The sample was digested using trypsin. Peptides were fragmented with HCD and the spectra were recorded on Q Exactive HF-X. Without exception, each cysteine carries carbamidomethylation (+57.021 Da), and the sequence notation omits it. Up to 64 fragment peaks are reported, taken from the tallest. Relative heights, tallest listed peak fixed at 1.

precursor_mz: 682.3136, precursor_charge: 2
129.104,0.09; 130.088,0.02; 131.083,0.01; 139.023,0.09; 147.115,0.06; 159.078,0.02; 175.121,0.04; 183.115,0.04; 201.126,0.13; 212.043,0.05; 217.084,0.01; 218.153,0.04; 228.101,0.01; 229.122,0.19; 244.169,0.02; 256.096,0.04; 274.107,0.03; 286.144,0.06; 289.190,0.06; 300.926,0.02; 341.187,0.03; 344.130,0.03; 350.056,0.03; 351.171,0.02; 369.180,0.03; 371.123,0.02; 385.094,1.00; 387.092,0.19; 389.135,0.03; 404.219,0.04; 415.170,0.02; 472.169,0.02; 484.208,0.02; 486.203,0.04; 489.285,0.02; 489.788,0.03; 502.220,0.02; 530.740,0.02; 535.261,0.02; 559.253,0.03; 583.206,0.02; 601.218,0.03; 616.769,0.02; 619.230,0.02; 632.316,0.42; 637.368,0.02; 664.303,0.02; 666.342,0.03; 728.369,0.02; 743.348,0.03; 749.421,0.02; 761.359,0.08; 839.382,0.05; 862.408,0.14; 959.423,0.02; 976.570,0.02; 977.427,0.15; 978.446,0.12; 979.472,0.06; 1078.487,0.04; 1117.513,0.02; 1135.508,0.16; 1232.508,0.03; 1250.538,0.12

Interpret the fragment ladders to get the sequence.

Precursor neutral mass is 1362.613 Da (m/z 682.3136, charge state 2+).

y ladder as read from the C-terminus, with water plus a proton (19.018) as the base:
y1 147.115: +128.097 = K
y2 218.153: +71.038 = A
y3 289.190: +71.037 = A
y4 404.219: +115.029 = D
y5 535.261: +131.042 = M
y6 632.316: +97.055 = P
y7 761.359: +129.043 = E
y8 862.408: +101.049 = T
y10 1078.487: +216.079 = maybe D + T, or E + S; order not shown
y11 1135.508: +57.021 = G
y12 1250.538: +115.030 = D
Mass difference, last y ion to MH+: 113.08 = L/I

b series, read from the N-terminus, starting from a proton (1.007):
b2 229.122: +228.115 = maybe D + L/I, or E + V; order not shown
b3 286.144: +57.022 = G
b5 502.220: +216.076 = maybe D + T, or E + S; order not shown

Result: LDG{216.076}TEPMDAAK, incomplete where a mass is shown. Read L as L or I.

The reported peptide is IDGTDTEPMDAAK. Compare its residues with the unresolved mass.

TD accounts for the 216.076 gap (calc. 216.075).
Whole peptide: calculated 1362.597 Da, measured 1362.613.

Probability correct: 0.99
What each peak is: y1-H2O at 129.104 | y1-NH3 at 130.088 | internal-GT-CO at 131.083 | y1 at 147.115 | internal-GT at 159.078 | a2 at 201.126 | internal-TD at 217.084 | y2 at 218.153 | b2 at 229.122 | internal-DGT-H2O at 256.096 | internal-DGT at 274.107 | b3 at 286.144 | y3 at 289.190 | internal-PMD at 344.130 | b4-H2O at 369.180 | internal-DGTD at 389.135 | y4 at 404.219 | internal-PMDA at 415.170 | b5-H2O at 484.208 | b5 at 502.220 | y10-H2O^2 at 530.740 | y5 at 535.261 | y11-H2O^2 at 559.253 | y12-H2O^2 at 616.769 | y6 at 632.316 | y7-H2O at 743.348 | y7 at 761.359 | y8 at 862.408 | y9-H2O at 959.423 | y10 at 1078.487 | y11 at 1135.508 | y12 at 1250.538